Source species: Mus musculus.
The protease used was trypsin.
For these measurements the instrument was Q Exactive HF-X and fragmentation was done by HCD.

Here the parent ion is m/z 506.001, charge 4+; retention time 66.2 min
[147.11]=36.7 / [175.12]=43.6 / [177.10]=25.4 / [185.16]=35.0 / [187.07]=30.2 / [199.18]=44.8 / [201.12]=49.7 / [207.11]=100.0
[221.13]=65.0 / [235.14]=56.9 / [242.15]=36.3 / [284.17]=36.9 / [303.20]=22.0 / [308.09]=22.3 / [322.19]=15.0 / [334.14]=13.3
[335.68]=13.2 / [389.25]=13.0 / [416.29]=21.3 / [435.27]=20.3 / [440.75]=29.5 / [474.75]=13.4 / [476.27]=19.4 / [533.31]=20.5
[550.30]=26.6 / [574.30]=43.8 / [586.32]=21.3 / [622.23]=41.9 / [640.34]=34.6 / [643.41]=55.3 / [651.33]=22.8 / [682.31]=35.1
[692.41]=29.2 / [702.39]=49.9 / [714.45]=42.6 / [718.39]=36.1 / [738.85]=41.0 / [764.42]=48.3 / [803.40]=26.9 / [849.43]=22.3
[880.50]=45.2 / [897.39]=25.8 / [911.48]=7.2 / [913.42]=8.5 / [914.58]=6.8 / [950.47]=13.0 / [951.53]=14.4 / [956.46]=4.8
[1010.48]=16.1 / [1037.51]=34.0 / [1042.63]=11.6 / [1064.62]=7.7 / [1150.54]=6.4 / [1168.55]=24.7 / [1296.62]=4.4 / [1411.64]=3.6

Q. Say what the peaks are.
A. 147.11 (y1+); 284.17 (y2+); 640.34 (y5+); 803.40 (y6+); 950.47 (y7+); 1037.51 (y8+); 1168.55 (y9+); 1296.62 (y10+); 1411.64 (y11+); 1150.54 (y9-H2O+); 682.31 (b11-H2O++); 235.14 (a2+)

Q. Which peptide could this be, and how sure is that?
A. VYSFLDKMSFYNELHK
Assignment confidence: 99%
Competing matches: none close
Another precursor seems to contribute: LLIHQSLAGGIIGVK, charge 3, m/z 506.98; its peaks: 303.20 (y3+); 416.29 (y4+); 643.41 (y7+); 692.41 (b6+); 714.45 (y8+); 1042.63 (y11+)